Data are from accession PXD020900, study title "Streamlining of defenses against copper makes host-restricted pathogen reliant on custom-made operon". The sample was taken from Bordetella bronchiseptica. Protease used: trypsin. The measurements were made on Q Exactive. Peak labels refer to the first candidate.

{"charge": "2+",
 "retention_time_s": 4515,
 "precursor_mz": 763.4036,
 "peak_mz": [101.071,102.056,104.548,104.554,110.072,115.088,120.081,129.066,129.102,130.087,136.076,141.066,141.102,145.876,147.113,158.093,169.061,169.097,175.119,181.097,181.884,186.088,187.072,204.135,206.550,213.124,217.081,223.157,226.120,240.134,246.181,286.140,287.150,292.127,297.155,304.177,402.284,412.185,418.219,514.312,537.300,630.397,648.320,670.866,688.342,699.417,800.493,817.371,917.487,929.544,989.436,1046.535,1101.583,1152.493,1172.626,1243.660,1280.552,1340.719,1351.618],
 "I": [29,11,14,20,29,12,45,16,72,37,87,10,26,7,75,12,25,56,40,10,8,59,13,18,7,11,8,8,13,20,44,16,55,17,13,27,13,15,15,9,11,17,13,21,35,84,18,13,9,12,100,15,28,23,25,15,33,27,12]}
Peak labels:
- 186.088: b2
- 175.119: y1
- 101.071: Imm-Q
- 1101.583: y10
- 1340.719: y13
- 169.061: b2-NH3
- 1172.626: y11
- 670.866: y13^2
- 240.134: int(PAA)
- 800.493: y7
- 630.397: y5
- 1243.660: y12
- 412.185: int(PAAGD)
- 402.284: y3
- 297.155: int(QPA)
- 929.544: y8
- 158.093: a2
- 102.056: Imm-E
Call: GQPAAGDEGIVEVKR (99%)
Elemental formula: C64H108N20O23 | Intensity explained: 26% | Measured neutral mass: 1524.793 Da
Probably co-isolated: FRPATDEGDYQVK (2+), giving y1 147.113, y2 246.181, b2 304.177, y4 537.300, b6 688.342, b9 989.436, b10 1152.493, b11 1280.552